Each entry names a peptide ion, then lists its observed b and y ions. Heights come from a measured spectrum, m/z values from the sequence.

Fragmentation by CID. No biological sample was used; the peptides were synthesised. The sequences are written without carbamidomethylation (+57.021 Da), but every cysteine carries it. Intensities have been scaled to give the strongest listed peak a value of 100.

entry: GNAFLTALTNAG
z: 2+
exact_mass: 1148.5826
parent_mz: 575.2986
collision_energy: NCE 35
peaks:
  243.109: 6  # b3
  261.119: 8  # y3
  362.167: 70  # y4
  390.177: 11  # b4
  475.251: 49  # y5
  503.261: 70  # b5
  546.288: 92  # y6
  604.309: 70  # b6
  647.336: 100  # y7
  675.346: 30  # b7
  760.420: 23  # y8
  788.430: 83  # b8
  889.478: 19  # b9
  907.488: 7  # y9
  1003.521: 12  # b10

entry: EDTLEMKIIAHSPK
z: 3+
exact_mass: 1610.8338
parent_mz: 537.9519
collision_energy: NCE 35
peaks:
  234.632: 6  # y4++
  244.166: 6  # y2
  270.150: 12  # y5++
  326.692: 25  # y6++
  331.198: 25  # y3
  383.235: 12  # y7++
  447.282: 12  # y8++
  459.209: 12  # b4
  468.257: 31  # y4
  512.802: 100  # y9++
  539.294: 31  # y5
  577.324: 69  # y10++
  633.866: 50  # y11++
  652.378: 44  # y6
  684.389: 62  # y12++
  719.292: 6  # b6
  733.371: 25  # b13++
  741.903: 12  # y13++

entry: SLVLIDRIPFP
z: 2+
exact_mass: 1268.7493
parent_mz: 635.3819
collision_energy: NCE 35
peaks:
  201.123: 25  # b2
  263.139: 4  # y2
  300.192: 8  # b3
  315.192: 8  # y5++
  360.192: 21  # y3
  413.276: 28  # b4
  429.248: 13  # y7++
  473.276: 8  # y4
  485.790: 4  # y8++
  504.316: 13  # b9++
  526.360: 40  # b5
  535.324: 62  # y9++
  577.850: 100  # b10++
  591.866: 32  # y10++
  629.377: 4  # y5
  744.404: 58  # y6
  857.488: 70  # y7
  910.572: 42  # b8
  1069.641: 53  # y9
  1154.693: 43  # b10

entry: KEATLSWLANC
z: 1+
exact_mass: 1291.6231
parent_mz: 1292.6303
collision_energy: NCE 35
peaks:
  477.213: 9  # y4
  543.314: 28  # b5
  630.346: 28  # b6
  663.292: 9  # y5
  750.324: 12  # y6
  816.425: 59  # b7
  863.408: 6  # y7
  929.509: 100  # b8
  964.456: 12  # y8
  1000.546: 78  # b9
  1035.493: 6  # y9
  1114.589: 41  # b10

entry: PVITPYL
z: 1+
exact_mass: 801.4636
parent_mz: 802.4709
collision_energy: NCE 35
peaks:
  295.165: 13  # y2
  310.213: 17  # b3
  392.218: 94  # y3
  411.260: 100  # b4
  493.266: 59  # y4
  508.313: 6  # b5
  606.350: 10  # y5
  671.376: 52  # b6

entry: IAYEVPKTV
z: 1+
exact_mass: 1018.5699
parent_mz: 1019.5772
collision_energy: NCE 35
peaks:
  347.229: 3  # y3
  348.192: 2  # b3
  444.282: 100  # y4
  477.234: 9  # b4
  543.350: 12  # y5
  576.303: 16  # b5
  672.393: 5  # y6
  673.356: 4  # b6
  801.451: 3  # b7
  835.456: 10  # y7
  902.498: 52  # b8
  906.493: 2  # y8

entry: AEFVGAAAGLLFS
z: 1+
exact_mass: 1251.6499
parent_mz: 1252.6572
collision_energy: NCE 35
peaks:
  607.345: 1  # y6
  646.320: 3  # b7
  678.382: 2  # y7
  717.357: 6  # b8
  774.378: 8  # b9
  806.441: 3  # y9
  887.462: 46  # b10
  905.509: 2  # y10
  1000.546: 78  # b11
  1052.578: 2  # y11
  1147.615: 100  # b12

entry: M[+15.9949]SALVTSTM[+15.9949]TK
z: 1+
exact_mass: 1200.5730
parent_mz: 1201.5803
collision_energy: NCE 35
peaks:
  395.196: 11  # y3
  419.196: 2  # b4
  496.244: 12  # y4
  518.264: 9  # b5
  583.276: 58  # y5
  619.312: 11  # b6
  684.323: 100  # y6
  706.344: 5  # b7
  783.392: 34  # y7
  807.392: 11  # b8
  896.476: 29  # y8
  954.427: 7  # b9
  967.513: 23  # y9
  1054.545: 7  # y10
  1055.475: 60  # b10

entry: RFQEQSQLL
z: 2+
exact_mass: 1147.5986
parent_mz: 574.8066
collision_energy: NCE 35
peaks:
  245.186: 7  # y2
  388.688: 1  # b6++
  432.235: 3  # b3
  452.717: 6  # b7++
  460.277: 4  # y4
  509.259: 100  # b8++
  561.278: 2  # b4
  689.337: 7  # b5
  717.378: 2  # y6
  776.369: 2  # b6
  904.427: 21  # b7
  1017.511: 3  # b8

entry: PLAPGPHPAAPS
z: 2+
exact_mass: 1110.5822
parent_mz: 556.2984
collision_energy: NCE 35
peaks:
  203.103: 17  # y2
  211.144: 23  # b2
  274.140: 5  # y3
  282.181: 31  # b3
  379.234: 2  # b4
  384.214: 4  # b8++
  415.711: 6  # y9++
  419.732: 4  # b9++
  436.255: 1  # b5
  442.230: 16  # y5
  451.230: 10  # y10++
  455.251: 15  # b10++
  503.777: 10  # b11++
  507.772: 5  # y11++
  533.308: 7  # b6
  670.367: 17  # b7
  676.341: 3  # y7
  733.363: 6  # y8
  767.420: 2  # b8
  830.416: 100  # y9
  838.457: 7  # b9
  901.453: 39  # y10
  909.494: 41  # b10
  1014.537: 3  # y11

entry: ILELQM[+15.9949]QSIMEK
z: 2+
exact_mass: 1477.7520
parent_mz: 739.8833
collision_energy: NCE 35
peaks:
  227.175: 15  # b2
  276.155: 31  # y2
  356.218: 41  # b3
  407.196: 99  # y3
  441.707: 12  # y7++
  469.302: 16  # b4
  505.736: 9  # y8++
  520.280: 35  # y4
  562.278: 26  # y9++
  597.361: 31  # b5
  607.312: 60  # y5
  626.799: 72  # y10++
  683.341: 41  # y11++
  744.396: 3  # b6
  872.455: 34  # b7
  882.406: 85  # y7
  959.487: 24  # b8
  1010.465: 82  # y8
  1072.571: 53  # b9
  1123.549: 100  # y9
  1203.611: 49  # b10
  1252.591: 60  # y10
  1332.654: 35  # b11

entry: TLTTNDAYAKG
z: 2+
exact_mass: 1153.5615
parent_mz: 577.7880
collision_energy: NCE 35
peaks:
  204.134: 7  # y2
  215.139: 27  # b2
  275.171: 5  # y3
  316.187: 9  # b3
  438.235: 14  # y4
  470.722: 18  # y9++
  509.272: 5  # y5
  531.277: 9  # b5
  540.272: 11  # b10++
  624.299: 5  # y6
  646.304: 2  # b6
  717.341: 27  # b7
  738.342: 9  # y7
  839.389: 20  # y8
  880.405: 5  # b8
  940.437: 100  # y9
  951.442: 9  # b9